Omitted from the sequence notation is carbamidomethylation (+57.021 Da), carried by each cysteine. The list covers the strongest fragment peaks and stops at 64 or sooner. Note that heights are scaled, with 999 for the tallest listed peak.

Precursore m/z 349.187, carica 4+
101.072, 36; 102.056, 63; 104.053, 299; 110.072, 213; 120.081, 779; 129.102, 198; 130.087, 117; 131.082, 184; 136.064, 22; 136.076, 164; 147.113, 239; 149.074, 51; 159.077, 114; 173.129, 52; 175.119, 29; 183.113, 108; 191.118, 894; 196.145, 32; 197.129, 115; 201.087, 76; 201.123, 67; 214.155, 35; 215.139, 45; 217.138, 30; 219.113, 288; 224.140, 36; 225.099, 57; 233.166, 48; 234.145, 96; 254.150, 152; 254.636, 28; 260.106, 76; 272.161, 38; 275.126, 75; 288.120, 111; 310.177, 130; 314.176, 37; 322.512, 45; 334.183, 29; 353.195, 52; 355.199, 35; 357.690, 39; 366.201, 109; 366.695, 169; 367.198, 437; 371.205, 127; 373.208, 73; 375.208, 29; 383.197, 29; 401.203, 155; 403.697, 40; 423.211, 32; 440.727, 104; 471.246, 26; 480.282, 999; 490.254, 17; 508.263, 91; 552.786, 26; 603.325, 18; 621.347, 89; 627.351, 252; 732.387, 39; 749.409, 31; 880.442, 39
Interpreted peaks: {"immonium Q": 101.07, "immonium E": 102.06, "immonium M": 104.05, "immonium H": 110.07, "y1-H2O": 129.10, "y1-NH3": 130.09, "y1": 147.11, "a2": 173.13, "b2-H2O": 183.11, "b2": 201.12, "y2": 234.15, "b3-H2O": 254.15, "y4^2+": 254.64, "b3": 272.16, "int SAE": 288.12, "y3-H2O": 353.20, "y6-H2O^2+": 366.20, "y6-NH3^2+": 366.70, "y3": 371.21, "a4": 373.21, "y6^2+": 375.21, "b4-H2O": 383.20, "b4": 401.20, "y7^2+": 440.73, "y4-H2O": 490.25, "y4": 508.26, "y9-H2O^2+": 552.79, "y5": 621.35, "y6-NH3": 732.39, "y6": 749.41, "y7": 880.44}
Rank 1: ISAEIMQLHHSK
ID confidence: 0.99
Other possibilities: nothing close
Mods: none | Explained intensity: 36% | Backbone bonds with an ion: 10 of 11 | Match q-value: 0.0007 | Cleavage: one end was not made by the enzyme | Residues whose order the peaks leave open: I1-S2

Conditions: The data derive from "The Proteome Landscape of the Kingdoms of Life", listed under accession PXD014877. Sample conditions: organism: Gallus gallus; fraction: high-pH fraction 7. For digestion, trypsin was used. Spectra were recorded on Q Exactive using HCD fragmentation.